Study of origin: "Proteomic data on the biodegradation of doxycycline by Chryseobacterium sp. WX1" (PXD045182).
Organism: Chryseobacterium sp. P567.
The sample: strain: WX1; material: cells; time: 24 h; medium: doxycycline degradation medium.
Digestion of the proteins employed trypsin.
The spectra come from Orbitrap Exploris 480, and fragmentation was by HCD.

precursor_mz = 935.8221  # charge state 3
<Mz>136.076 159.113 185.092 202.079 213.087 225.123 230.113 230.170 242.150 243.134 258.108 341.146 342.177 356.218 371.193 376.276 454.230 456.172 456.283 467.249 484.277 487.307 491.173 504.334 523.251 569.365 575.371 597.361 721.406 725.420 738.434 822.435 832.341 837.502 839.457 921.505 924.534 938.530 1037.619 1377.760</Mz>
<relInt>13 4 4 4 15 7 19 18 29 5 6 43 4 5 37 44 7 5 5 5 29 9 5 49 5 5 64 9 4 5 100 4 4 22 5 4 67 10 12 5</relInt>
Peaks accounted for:
  376.276 y1+
  504.334 y2+
  575.371 y3+
  738.434 y4+
  837.502 y5+
  924.534 y6+
  1037.619 y7+
  1377.760 y10+
  242.150 b2+
  371.193 b3+
  484.277 b4+
  597.361 b5+
  725.420 b6+
  839.457 b7+
  938.530 b8+
  487.307 y2-NH3+
  721.406 y4-NH3+
  225.123 b2-NH3+
  467.249 b4-NH3+
  822.435 b7-NH3+
  921.505 b8-NH3+
  456.283 a4+
  569.365 a5+
  185.092 int. DP-CO
  213.087 int. DP
  230.113 int. QE-CO
  243.134 int. EL
  258.108 int. QE
  341.146 int. PDQ
  342.177 int. QNV
  356.218 int. ELI
  454.230 int. PDQI
  456.172 int. DPDQ
  136.076 Y immonium
  230.170 whole tag
First choice: LQELIQNVNSSSDPDQISVYAQK(+229.16)
Estimated confidence: 99%
Modified residues: a TMT 6/10/11-plex tag on K23
Intensity explained: 97%
Bond coverage: 15 of 22
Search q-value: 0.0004
Observed mass: 2804.444 Da
Residues whose order the peaks leave open: L1-Q2, N9-D13, P14-Q16